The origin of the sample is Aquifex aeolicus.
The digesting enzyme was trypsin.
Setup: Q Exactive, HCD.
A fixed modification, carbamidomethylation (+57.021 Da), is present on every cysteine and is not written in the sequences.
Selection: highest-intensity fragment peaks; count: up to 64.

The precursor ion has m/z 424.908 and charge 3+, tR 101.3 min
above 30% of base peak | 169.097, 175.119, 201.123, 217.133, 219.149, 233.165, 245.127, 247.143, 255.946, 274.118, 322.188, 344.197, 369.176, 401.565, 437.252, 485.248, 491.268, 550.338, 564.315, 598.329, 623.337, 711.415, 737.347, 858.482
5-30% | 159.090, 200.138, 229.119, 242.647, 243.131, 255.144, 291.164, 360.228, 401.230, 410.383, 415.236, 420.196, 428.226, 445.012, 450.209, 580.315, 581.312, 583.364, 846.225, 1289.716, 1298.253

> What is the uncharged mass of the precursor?
By the relation M = (m/z − 1.00728) × 3, M is 1271.702 Da.

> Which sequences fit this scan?
APFVFIIGHGSK
Match probability: 0.99

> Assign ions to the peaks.
291.164	y3
428.226	y4
485.248	y5
243.131	y5(2+)
598.329	y6
711.415	y7
858.482	y8
401.230	y11(3+)
169.097	b2
415.236	b4
580.315	y6-H2O
581.312	y6-NH3
344.197	internal-PFV
360.228	internal-VFI
491.268	internal-PFVF
401.565	y11(3+)+i